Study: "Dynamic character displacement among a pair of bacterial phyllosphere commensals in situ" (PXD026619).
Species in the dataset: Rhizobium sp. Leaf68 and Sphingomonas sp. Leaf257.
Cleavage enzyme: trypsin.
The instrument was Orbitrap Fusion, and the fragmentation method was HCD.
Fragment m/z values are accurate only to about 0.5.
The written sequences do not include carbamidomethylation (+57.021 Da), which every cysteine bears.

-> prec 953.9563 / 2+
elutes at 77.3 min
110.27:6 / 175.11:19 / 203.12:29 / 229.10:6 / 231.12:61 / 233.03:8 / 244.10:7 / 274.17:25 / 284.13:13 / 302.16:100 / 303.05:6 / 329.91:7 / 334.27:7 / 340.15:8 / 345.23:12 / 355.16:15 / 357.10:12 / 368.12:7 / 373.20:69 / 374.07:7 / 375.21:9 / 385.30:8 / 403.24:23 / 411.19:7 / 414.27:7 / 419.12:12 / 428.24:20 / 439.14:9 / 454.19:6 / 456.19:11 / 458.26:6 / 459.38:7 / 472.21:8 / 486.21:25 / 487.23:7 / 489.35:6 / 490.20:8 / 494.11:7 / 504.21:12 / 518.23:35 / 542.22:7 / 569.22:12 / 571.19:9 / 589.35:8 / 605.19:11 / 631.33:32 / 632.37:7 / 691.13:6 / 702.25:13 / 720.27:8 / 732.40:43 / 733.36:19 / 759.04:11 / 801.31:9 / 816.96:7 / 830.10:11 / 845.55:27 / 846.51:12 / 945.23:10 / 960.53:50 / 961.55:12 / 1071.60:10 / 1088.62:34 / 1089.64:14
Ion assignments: y1 at 175.11 | y3 at 403.24 | y4 at 518.23 | y5 at 631.33 | y6 at 732.40 | y7 at 845.55 | y8 at 960.53 | y9 at 1088.62 | b2 at 231.12 | b3 at 302.16 | b4 at 373.20 | b5 at 504.21 | b6 at 605.19 | b7 at 720.27 | y3-H2O at 385.30 | y9-NH3 at 1071.60 | y13-H2O^2 at 759.04 | y15-H2O^2 at 830.10 | b3-H2O at 284.13 | b4-H2O at 355.16 | b5-H2O at 486.21 | b7-H2O at 702.25 | b8-H2O at 801.31 | a2 at 203.12 | a4 at 345.23 | y2 or a3 at 274.17 | precursor-H2O^2 at 945.23 | b4 iso1 at 374.07 | y5 iso1 at 632.37 | y6 iso1 at 733.36 | y7 iso1 at 846.51 | y8 iso1 at 961.55 | y9 iso1 at 1089.64
Peptide: TEAAMTDVQDLTLDEVR, almost certain, 99%
Modified residues: none | Mass error: -0.5 ppm | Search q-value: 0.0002